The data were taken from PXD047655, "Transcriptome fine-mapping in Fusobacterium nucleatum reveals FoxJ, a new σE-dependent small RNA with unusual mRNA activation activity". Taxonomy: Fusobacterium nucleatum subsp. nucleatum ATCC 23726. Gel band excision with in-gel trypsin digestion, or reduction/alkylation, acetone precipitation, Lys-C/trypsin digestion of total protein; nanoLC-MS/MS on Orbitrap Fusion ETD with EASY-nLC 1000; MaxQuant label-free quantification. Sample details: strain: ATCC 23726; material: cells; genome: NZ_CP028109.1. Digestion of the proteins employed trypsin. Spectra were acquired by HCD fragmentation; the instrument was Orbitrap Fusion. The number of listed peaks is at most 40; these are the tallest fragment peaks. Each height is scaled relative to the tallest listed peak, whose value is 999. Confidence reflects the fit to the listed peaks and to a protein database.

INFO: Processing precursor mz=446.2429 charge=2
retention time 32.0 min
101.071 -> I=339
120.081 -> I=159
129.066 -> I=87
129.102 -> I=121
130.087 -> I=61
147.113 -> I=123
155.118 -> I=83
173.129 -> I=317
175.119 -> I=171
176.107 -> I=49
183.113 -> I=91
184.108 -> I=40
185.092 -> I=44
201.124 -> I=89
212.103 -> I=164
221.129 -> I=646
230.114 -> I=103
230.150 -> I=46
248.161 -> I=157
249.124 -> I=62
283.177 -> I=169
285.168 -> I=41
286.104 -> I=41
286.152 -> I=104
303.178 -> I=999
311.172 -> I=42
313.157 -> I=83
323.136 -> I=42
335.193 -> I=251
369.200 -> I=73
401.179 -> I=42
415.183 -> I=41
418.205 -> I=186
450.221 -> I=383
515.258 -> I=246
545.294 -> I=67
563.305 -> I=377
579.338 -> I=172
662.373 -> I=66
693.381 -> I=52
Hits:
  GATVLN[Deamidated]STK (high)
Mods: deamidation on N6
Chemical formula: C37H66N10O15
Theoretical neutral mass: 890.4709 Da
Precursor error: +0.4 ppm
From protein: Elongation factor G (fusA, Q8R602)
Location: 340-348
Species: Fusobacterium nucleatum
Fragment assignments: 147.113 (y1 +K), 248.161 (y2 +T), 335.193 (y3 +S), 450.221 (y4 +N[Deamidated]), 563.305 (y5 +L), 662.373 (y6 +V), 129.066 (b2 +GA), 230.114 (b3 +T), 129.102 (y1-18), 130.087 (y1-17), 230.150 (y2-18), 545.294 (y5-18), 212.103 (b3-18), 311.172 (b4-18), 101.071 (a2)